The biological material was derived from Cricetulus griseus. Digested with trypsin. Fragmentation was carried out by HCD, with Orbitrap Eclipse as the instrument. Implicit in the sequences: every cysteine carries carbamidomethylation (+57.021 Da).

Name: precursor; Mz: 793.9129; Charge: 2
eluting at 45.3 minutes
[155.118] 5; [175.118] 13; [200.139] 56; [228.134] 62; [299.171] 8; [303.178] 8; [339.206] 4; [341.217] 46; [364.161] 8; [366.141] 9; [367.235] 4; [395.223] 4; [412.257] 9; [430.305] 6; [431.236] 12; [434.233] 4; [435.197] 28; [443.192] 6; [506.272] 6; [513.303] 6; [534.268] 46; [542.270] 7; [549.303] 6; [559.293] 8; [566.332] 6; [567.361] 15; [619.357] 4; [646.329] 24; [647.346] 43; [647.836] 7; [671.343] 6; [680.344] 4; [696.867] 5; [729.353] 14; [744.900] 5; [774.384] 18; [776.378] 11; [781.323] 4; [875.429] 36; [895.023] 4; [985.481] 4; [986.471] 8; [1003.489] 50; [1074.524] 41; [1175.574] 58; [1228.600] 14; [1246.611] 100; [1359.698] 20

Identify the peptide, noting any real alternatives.
NLIATAQTQSQQQR
ID confidence: 99%

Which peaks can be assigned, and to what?
175.118 y(1)+
303.178 y(2)+
431.236 y(3)+
559.293 y(4)+
646.329 y(5)+
774.384 y(6)+
875.429 y(7)+
1003.489 y(8)+
1074.524 y(9)+
1175.574 y(10)+
1246.611 y(11)+
1359.698 y(12)+
680.344 y(12)++
228.134 b(2)+
341.217 b(3)+
412.257 b(4)+
513.303 b(5)+
542.270 y(4)-NH3+
985.481 y(8)-H2O+
986.471 y(8)-NH3+
1228.600 y(11)-H2O+
671.343 y(12)-H2O++
395.223 b(4)-NH3+
566.332 b(6)-H2O+
200.139 a(2)+

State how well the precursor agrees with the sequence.
The calculated m/z comes out at 793.9159, for an error of -3.8 ppm.